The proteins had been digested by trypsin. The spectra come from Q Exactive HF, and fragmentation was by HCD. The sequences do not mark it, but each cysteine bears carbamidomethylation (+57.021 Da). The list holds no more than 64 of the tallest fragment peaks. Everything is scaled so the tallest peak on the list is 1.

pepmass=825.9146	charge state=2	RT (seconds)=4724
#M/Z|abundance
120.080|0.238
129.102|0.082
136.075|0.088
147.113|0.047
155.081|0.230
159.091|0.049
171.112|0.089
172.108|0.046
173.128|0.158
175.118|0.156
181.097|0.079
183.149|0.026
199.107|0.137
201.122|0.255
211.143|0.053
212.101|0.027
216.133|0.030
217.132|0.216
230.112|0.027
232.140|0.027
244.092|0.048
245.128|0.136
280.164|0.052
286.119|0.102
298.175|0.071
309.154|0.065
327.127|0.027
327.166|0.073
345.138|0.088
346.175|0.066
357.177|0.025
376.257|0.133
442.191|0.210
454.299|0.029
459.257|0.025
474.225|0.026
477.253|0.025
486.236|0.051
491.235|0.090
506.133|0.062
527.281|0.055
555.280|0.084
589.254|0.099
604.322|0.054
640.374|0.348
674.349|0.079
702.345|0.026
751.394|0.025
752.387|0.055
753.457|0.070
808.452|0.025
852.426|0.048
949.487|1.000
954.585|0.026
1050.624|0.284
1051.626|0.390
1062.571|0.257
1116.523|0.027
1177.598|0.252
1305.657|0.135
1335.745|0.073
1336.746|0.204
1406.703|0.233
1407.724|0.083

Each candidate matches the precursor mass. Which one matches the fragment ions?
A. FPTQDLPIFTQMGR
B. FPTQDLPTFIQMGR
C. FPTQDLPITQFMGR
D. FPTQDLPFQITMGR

The answer is B.

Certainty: very strong, 99%
Annotation:
175.118 → y1
232.140 → y2
491.235 → y4
604.322 → y5
751.394 → y6
852.426 → y7
949.487 → y8
1062.571 → y9
1177.598 → y10
1305.657 → y11
1406.703 → y12
752.387 → y13^2
245.128 → b2
346.175 → b3
474.225 → b4
589.254 → b5
702.345 → b6
217.132 → a2
674.349 → a6
171.112 → int PT-CO
181.097 → int PT-H2O
183.149 → int LP-CO
199.107 → int PT
211.143 → int LP
212.101 → int TQ-H2O
230.112 → int TQ
244.092 → int QD
309.154 → int PTQ-H2O
327.127 → int TQD-H2O
327.166 → int PTQ
345.138 → int TQD
357.177 → int QDL
442.191 → int PTQD
459.257 → int LPTF
120.080 → F immonium